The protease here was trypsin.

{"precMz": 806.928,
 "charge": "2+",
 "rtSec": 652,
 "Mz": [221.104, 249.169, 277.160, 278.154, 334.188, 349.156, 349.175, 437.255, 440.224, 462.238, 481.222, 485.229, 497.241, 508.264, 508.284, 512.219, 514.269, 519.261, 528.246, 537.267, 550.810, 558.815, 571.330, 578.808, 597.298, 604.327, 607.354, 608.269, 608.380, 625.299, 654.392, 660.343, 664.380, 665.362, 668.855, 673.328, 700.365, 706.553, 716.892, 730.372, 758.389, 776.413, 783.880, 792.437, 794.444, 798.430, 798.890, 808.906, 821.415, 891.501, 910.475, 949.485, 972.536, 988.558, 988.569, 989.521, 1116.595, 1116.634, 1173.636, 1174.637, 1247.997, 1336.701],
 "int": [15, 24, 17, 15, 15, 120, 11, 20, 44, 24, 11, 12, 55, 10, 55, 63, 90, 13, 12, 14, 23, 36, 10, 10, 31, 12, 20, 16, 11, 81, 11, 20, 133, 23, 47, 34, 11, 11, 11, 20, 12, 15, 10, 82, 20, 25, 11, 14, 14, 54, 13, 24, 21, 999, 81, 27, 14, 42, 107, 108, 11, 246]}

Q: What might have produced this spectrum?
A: YIYGQPVQGVAYVR
Estimated probability: 99%
Competing matches: nothing close

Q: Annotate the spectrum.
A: 277.160 b2, 437.255 y3, 440.224 b3, 462.238 int IYGQ, 497.241 b4, 508.284 y4, 558.815 y10++, 578.808 y11-NH3++, 607.354 y5, 608.269 b5-NH3, 625.299 b5, 660.343 y12-NH3++, 664.380 y6, 668.855 y12++, 716.892 y13-NH3++, 792.437 y7, 798.430 p-NH3++, 821.415 b7, 891.501 y8, 949.485 b8, 988.558 y9, 1116.634 y10, 1173.636 y11, 1174.637 y11 M+1, 1336.701 y12

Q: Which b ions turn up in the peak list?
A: b2, b3, b4, b5, b7 and b8.

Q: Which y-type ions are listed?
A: y3, y4, y5, y6, y7, y8, y9, y10, y11 and y12.

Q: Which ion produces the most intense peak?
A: That's y9 at m/z 988.558, in other words the last 9 residues (PVQGVAYVR), charge 1+.